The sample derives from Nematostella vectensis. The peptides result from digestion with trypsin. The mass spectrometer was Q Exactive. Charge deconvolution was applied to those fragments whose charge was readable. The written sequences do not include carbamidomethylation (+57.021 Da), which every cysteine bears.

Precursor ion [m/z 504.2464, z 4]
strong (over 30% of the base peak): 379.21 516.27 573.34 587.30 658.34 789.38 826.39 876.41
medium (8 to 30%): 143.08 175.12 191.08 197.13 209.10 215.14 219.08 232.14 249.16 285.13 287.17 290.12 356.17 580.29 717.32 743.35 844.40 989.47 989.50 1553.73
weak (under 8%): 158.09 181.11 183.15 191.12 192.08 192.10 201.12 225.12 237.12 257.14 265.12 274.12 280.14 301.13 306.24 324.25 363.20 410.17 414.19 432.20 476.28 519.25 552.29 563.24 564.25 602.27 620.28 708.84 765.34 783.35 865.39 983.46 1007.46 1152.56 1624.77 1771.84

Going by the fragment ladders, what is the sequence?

Charge 4+ and m/z 504.2464 put the neutral mass of the precursor at 2012.956 Da.

y series, read from the C-terminus, starting from water plus a proton (19.018):
y1 175.12: +156.10 = R
y2 232.14: +57.02 = G
y3 379.21: +147.07 = F
y4 516.27: +137.06 = H
y5 587.30: +71.03 = A
y6 658.34: +71.04 = A
y7 789.38: +131.04 = M
y8 876.41: +87.03 = S
y9 989.50: +113.09 = L/I
y10 1152.56: +163.06 = Y
y 1553.73: +401.17 = unidentified residues
y 1624.77: +71.04 = A
y 1771.84: +147.07 = F
Difference between MH+ and the last y ion: 242.12 = a gap that could be E + L/I, or K + N

That gives [242.12]FA[401.17]YLSMAAHFGR; these steps do not settle the rest. Leu and Ile weigh the same, so both are written L.

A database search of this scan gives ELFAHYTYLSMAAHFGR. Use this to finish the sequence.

Gap 242.12 -> EL (242.127)
Gap 401.17 -> HYT (401.170)
Calculated mass 2012.957 Da; observed 2012.956 Da.

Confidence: firm, 99%
Peak assignments: internal AA = 143.08, y1-NH3 = 158.09, y1 = 175.12, internal AH-CO = 181.11, internal SM-CO = 191.08, internal LS = 201.12, internal AH = 209.10, a2 = 215.14, internal SM = 219.08, b2-H2O = 225.12, y2 = 232.14, internal YT-CO = 237.12, internal HF-CO = 257.14, internal YT = 265.12, internal AAH = 280.14, internal HF = 285.13, internal SMA = 290.12, internal HY = 301.13, internal FAH = 356.17, y3 = 379.21, y4 = 516.27, b5-H2O = 580.29, y5 = 587.30, y6 = 658.34, y12^2 = 708.84, b6-H2O = 743.35, y7 = 789.38, b7-H2O = 844.40, y8 = 876.41, y9 = 989.50, b8-H2O = 1007.46, y10 = 1152.56, y13 = 1553.73, y14 = 1624.77, y15 = 1771.84